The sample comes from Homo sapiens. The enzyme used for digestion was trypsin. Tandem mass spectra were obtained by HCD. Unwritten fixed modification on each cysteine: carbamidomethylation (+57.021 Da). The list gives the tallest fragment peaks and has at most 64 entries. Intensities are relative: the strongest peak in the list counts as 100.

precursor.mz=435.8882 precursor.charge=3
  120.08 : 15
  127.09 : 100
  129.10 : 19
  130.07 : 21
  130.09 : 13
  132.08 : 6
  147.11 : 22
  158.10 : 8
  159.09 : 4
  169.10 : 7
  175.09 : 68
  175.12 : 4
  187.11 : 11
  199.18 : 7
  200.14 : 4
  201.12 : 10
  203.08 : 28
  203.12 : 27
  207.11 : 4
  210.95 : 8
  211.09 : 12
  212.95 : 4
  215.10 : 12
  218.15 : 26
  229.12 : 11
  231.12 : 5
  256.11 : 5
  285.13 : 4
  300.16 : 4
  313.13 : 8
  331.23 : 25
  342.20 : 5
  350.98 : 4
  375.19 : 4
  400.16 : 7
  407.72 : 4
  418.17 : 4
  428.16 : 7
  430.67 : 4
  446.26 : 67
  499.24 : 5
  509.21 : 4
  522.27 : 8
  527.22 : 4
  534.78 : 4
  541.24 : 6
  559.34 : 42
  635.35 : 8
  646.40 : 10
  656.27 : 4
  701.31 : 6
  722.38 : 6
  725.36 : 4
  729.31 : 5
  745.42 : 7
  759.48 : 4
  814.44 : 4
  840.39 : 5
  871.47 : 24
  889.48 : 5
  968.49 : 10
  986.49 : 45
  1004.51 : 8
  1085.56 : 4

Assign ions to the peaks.
147.11: y1 +K
218.15: y2 +A
331.23: y3 +L
446.26: y4 +D
559.34: y5 +L
745.42: y6 +W
889.48: y8 +GS
1004.51: y9 +D
203.08: b2 +AM
129.10: y1-H2O
130.09: y1-NH3
200.14: y2-H2O
201.12: y2-NH3
814.44: y7-H2O
407.72: y7-H2O^2
871.47: y8-H2O
986.49: y9-H2O
1085.56: y10-H2O
729.31: b7-H2O
175.09: a2
187.11: int(VD-CO)
203.12: int(MV-CO)
215.10: int(VD)
229.12: int(LD)
231.12: int(MV)
300.16: int(DLA)
342.20: int(LDL)
159.09: immonium W

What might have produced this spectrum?
AMVDGSWLDLAK
Certainty: confident